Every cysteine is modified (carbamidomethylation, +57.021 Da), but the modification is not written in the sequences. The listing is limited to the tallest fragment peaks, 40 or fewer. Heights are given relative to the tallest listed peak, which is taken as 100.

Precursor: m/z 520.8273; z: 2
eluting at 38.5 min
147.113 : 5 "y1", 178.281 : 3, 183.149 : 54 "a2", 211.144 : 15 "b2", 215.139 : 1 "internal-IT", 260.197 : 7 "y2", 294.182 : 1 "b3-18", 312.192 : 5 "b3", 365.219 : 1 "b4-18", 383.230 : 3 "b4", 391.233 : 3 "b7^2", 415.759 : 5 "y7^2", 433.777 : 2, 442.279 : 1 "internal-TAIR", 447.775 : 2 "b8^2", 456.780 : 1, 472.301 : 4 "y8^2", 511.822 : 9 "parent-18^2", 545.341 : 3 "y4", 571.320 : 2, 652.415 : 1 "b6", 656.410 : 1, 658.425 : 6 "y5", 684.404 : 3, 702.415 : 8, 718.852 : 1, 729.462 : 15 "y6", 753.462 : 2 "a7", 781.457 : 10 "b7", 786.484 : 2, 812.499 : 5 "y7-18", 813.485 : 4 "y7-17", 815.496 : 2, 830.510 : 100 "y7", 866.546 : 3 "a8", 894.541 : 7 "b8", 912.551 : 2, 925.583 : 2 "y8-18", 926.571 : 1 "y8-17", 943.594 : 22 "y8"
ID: PITAIREIK
P(correct): 75%
Alternative assignments: PITALREIK, 25%
Observed mass: 1039.640 Da

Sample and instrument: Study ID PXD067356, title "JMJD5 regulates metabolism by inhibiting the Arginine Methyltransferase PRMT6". Species in the dataset: Homo sapiens and Mus musculus. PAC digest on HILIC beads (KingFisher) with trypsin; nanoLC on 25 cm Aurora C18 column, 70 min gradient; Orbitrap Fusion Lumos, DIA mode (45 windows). Sample conditions: genotype: JMJD5 wild type. Protein digestion was performed with trypsin. Instrument: Orbitrap Fusion Lumos, HCD.